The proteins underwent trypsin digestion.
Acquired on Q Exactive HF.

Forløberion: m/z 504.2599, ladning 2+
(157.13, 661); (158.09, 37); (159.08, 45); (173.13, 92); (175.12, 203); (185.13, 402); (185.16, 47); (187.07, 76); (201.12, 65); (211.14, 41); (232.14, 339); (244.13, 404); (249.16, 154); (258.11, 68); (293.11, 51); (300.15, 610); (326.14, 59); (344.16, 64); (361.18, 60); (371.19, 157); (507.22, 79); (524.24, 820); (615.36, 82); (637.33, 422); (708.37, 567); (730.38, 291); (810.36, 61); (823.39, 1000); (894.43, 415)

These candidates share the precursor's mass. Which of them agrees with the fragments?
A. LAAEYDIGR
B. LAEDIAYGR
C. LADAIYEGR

LADAIYEGR, listed as C.

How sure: 0.99
Fragment assignments:
- a2, 157.13
- y1-NH3, 158.09
- internal AD-CO, 159.08
- y1, 175.12
- b2, 185.13
- internal AD, 187.07
- y2, 232.14
- internal ADA, 258.11
- internal YE, 293.11
- b3, 300.15
- y3-NH3, 344.16
- y3, 361.18
- b4, 371.19
- y4-NH3, 507.22
- y4, 524.24
- y5, 637.33
- y6, 708.37
- y7, 823.39
- y8, 894.43